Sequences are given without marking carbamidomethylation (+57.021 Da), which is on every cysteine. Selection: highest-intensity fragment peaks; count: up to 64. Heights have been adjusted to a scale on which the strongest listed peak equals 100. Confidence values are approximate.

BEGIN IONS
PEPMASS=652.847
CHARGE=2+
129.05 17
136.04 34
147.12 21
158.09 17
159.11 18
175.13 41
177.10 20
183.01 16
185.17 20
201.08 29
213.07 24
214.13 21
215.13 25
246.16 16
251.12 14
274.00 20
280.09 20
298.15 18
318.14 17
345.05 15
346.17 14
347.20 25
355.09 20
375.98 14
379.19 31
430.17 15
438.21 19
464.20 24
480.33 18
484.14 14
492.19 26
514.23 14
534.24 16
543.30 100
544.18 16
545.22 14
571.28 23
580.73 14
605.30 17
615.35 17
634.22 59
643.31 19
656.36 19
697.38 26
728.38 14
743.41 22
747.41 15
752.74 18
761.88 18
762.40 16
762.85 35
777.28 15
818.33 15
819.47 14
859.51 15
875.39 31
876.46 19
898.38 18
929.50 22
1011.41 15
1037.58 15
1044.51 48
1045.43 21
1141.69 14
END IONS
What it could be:
1) YPDWSLPVTVK [0.99]
Mods: none | Bonds covered: 9 of 10 | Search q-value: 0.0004 | Protein match: Peptidase C14, caspase catalytic subunit p20 (Tery_1841, Q114H7) | Residues: 1037-1047 | Protein's organism: Trichodesmium erythraeum
Interpreted peaks: 129.05 (y(1)-H2O), 147.12 (y(1)), 159.11 (imm. W), 246.16 (y(2)), 347.20 (y(3)), 375.98 (b(3)), 534.24 (a(4)), 543.30 (y(5)), 571.28 (y(10)++), 656.36 (y(6)), 743.41 (y(7)), 762.40 (b(6)), 929.50 (y(8)), 1044.51 (y(9)), 1045.43 (y(9) isotope), 1141.69 (y(10))

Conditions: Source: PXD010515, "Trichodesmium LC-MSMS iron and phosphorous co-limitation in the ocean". Organism of origin: Trichodesmium erythraeum IMS101. Sample conditions: strain: IMS101. Proteins were proteolysed with trypsin. Mass spectrometer used: Orbitrap Fusion. Low-resolution MS/MS; allow 0.5 m/z on fragment masses.